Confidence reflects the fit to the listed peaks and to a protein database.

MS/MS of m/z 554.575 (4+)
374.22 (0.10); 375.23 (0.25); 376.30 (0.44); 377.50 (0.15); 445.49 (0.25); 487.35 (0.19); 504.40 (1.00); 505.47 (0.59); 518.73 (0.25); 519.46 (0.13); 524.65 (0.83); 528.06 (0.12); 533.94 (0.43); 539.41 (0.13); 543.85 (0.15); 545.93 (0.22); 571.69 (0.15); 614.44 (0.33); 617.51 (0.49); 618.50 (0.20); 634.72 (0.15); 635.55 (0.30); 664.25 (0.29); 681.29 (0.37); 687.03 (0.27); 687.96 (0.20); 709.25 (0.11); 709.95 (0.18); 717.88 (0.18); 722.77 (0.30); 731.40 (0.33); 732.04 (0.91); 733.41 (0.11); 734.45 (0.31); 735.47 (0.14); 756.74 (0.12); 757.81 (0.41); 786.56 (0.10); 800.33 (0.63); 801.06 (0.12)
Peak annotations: 376.30 y1, 504.40 y2, 617.51 y3, 664.25 y9++, 733.41 b4, 445.49 b5++, 681.29 b9++, 731.40 b10++, 800.33 b11++, 533.94 b11+++, 487.35 y2-NH3, 618.50 y3 iso1
ID: [TMT6plex]-NLFERPLFNTHLQK[TMT6plex] - high
Monoisotopic mass: 2214.2679 Da
Backbone bonds with an ion: 7 of 13
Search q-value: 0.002
Source protein: RecQ-like DNA helicase BLM (BLM, P54132)

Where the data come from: The material is from Homo sapiens. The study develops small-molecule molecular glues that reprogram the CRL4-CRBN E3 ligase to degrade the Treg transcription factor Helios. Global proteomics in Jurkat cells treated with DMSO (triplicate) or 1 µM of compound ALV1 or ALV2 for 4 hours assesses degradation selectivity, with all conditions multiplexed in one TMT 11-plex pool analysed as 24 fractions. Sample details: run type: fraction series; strain: Jurkat; material: cells; health: T-cell acute lymphoblastic leukemia cell line; time: 4 hours; tmt channels: vehicle (DMSO) x3, ALV1 1 µM, ALV2 1 µM; fraction: 14. The digest was prepared with trypsin. Acquisition: CID on Orbitrap Fusion Lumos. Low-resolution MS/MS; allow 0.5 m/z on fragment masses.